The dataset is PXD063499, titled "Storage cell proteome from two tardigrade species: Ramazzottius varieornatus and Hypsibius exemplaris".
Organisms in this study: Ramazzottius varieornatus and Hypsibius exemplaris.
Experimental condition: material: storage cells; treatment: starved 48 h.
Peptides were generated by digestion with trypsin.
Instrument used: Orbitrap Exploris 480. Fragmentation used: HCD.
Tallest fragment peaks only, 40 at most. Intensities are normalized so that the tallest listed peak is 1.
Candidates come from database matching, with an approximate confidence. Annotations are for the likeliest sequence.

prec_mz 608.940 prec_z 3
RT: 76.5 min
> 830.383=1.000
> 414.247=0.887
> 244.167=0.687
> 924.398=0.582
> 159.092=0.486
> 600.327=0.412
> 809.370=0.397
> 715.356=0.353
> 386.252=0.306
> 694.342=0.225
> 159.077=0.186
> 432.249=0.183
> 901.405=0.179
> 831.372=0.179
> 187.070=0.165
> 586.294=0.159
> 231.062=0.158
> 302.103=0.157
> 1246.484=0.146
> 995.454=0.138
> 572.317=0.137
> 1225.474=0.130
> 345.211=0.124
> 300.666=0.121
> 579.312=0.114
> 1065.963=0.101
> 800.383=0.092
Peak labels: 244.167 is y2 | 345.211 is y3 | 432.249 is y4 | 579.312 is y5 | 694.342 is y6 | 809.370 is y7 | 924.398 is y8 | 1225.474 is y11 | 414.247 is b4 | 600.327 is b5 | 300.666 is b5^2 | 715.356 is b6 | 830.383 is b7 | 901.405 is b8 | 1246.484 is b11 | 386.252 is a4 | 159.077 is internal-DA-CO | 187.070 is internal-DA | 231.062 is internal-DD | 159.092 is W immonium
Putative peptide: RGSIWDDADDDFSTPK
Certainty: secure, 99%
Mods: none | Formula: C78H113N21O30 | Theoretical neutral mass: 1823.7962 Da | Intensity explained: 88% | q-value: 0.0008 | From protein: Metalloendopeptidase (RvY_04440-1, A0A1D1UYF1) | Protein positions: 54-69 | Observed mass: 1823.798 Da | Specificity: one end was not made by the enzyme